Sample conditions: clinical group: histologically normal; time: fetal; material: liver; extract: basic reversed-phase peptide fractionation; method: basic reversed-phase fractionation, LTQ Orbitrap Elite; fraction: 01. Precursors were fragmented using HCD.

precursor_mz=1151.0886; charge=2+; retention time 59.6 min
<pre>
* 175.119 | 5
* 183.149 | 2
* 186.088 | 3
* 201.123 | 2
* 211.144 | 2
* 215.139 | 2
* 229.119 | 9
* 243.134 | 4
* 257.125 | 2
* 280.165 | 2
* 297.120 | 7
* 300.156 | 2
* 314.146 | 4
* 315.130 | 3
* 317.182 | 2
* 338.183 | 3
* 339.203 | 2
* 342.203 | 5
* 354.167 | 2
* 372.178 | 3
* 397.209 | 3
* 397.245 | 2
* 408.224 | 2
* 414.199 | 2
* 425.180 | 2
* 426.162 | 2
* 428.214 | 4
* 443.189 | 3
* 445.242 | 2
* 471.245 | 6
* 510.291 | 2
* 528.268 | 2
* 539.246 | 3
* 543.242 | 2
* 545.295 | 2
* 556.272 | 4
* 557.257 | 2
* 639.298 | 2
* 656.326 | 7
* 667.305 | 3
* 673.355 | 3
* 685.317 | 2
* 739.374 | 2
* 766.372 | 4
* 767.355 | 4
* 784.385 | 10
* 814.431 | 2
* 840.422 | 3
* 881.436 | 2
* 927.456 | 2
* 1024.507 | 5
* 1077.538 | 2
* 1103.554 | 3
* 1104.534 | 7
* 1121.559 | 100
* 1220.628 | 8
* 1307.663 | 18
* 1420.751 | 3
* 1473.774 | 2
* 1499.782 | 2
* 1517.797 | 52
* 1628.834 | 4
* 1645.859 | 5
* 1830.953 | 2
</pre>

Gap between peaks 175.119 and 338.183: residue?
Difference 163.064, in line with tyrosine (Y) (residue mass 163.063).

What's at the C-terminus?
Arginine, written R.

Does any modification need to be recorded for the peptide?
None to report.

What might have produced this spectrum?
VELEGQQPISVPPSTNSTVYR
Posterior probability: 99%

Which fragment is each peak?
175.119 y1, 183.149 PI-CO internal, 186.088 GQ internal, 201.123 a2, 211.144 PI internal, 215.139 EL-CO internal, 229.119 b2, 243.134 EL internal, 257.125 QQ internal, 297.120 EGQ-H2O internal, 300.156 LEG internal, 314.146 GQQ internal, 315.130 EGQ internal, 338.183 y2, 339.203 QPI internal, 342.203 b3, 354.167 ELE-H2O internal, 372.178 ELE internal, 397.245 PISV internal, 428.214 LEGQ internal, 443.189 EGQQ internal, 471.245 b4, 528.268 b5, 639.298 b6-NH3, 656.326 b6, 739.374 y6, 766.372 b7-H2O, 767.355 b7-NH3, 784.385 b7, 814.431 y15-H2O 2+, 840.422 y7, 881.436 b8, 927.456 y8, 1024.507 y9, 1103.554 y10-H2O, 1104.534 y10-NH3, 1121.559 y10, 1220.628 y11, 1307.663 y12, 1420.751 y13, 1499.782 y14-H2O, 1517.797 y14, 1628.834 y15-NH3, 1645.859 y15

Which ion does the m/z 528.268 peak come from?
The annotation at m/z 528.268 is b5, which stands for the first 5 residues (VELEG), charge 1+.